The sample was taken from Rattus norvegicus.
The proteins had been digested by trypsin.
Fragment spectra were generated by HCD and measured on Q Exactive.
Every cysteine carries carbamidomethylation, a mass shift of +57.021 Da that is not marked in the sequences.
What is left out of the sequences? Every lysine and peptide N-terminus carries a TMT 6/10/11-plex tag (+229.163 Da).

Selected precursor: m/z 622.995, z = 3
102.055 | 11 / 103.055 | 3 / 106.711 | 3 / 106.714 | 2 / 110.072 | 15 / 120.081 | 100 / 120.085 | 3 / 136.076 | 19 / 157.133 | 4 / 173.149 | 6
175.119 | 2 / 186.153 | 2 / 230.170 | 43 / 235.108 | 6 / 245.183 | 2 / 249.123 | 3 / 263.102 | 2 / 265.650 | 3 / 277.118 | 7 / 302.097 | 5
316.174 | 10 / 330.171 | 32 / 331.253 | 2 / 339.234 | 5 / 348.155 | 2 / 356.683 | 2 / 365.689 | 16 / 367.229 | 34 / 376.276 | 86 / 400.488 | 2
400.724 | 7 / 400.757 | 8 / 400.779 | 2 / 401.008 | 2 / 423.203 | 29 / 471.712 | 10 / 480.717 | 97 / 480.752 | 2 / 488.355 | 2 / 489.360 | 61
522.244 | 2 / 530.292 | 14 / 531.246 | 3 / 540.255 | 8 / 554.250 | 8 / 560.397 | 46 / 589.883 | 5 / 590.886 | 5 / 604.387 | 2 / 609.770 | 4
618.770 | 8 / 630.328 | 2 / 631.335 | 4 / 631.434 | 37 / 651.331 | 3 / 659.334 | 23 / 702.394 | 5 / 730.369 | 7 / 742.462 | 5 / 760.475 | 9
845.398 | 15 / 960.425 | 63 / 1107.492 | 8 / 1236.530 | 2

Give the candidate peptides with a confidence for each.
HYEADDFEAAIK [very strong, 99%]

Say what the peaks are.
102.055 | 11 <immonium E> / 103.055 | 3 <unassigned> / 106.711 | 3 <unassigned> / 106.714 | 2 <unassigned> / 110.072 | 15 <immonium H> / 120.081 | 100 <immonium F> / 120.085 | 3 <unassigned> / 136.076 | 19 <immonium Y> / 157.133 | 4 <unassigned> / 173.149 | 6 <unassigned>
175.119 | 2 <unassigned> / 186.153 | 2 <unassigned> / 230.170 | 43 <whole tag> / 235.108 | 6 <int DF-CO> / 245.183 | 2 <y2^2> / 249.123 | 3 <int FE-CO> / 263.102 | 2 <int DF> / 265.650 | 3 <b2^2> / 277.118 | 7 <int FE> / 302.097 | 5 <int ADD>
316.174 | 10 <unassigned> / 330.171 | 32 <b3^2> / 331.253 | 2 <unassigned> / 339.234 | 5 <a1> / 348.155 | 2 <int FEA> / 356.683 | 2 <b4-H2O^2> / 365.689 | 16 <b4^2> / 367.229 | 34 <b1> / 376.276 | 86 <y1> / 400.488 | 2 <unassigned>
400.724 | 7 <unassigned> / 400.757 | 8 <unassigned> / 400.779 | 2 <unassigned> / 401.008 | 2 <unassigned> / 423.203 | 29 <b5^2> / 471.712 | 10 <b6-H2O^2> / 480.717 | 97 <b6^2> / 480.752 | 2 <unassigned> / 488.355 | 2 <unassigned> / 489.360 | 61 <y2>
522.244 | 2 <unassigned> / 530.292 | 14 <b2> / 531.246 | 3 <unassigned> / 540.255 | 8 <unassigned> / 554.250 | 8 <b7^2> / 560.397 | 46 <y3> / 589.883 | 5 <unassigned> / 590.886 | 5 <unassigned> / 604.387 | 2 <unassigned> / 609.770 | 4 <b8-H2O^2>
618.770 | 8 <b8^2> / 630.328 | 2 <unassigned> / 631.335 | 4 <a3> / 631.434 | 37 <y4> / 651.331 | 3 <unassigned> / 659.334 | 23 <b3> / 702.394 | 5 <unassigned> / 730.369 | 7 <b4> / 742.462 | 5 <y5-H2O> / 760.475 | 9 <y5>
845.398 | 15 <b5> / 960.425 | 63 <b6> / 1107.492 | 8 <b7> / 1236.530 | 2 <b8>

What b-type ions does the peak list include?
b1, b2, b3, b4, b5, b6, b7 and b8.

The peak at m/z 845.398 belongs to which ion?
At m/z 845.398 the ion is b5, which denotes the first 5 residues (HYEAD), charge 1+.

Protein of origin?
Prolyl 3-hydroxylase 2 (P3h2, Q4KLM6), residues 215 to 226; it is shared, with other genes numbering 1.

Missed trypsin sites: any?
Missed cleavages: none.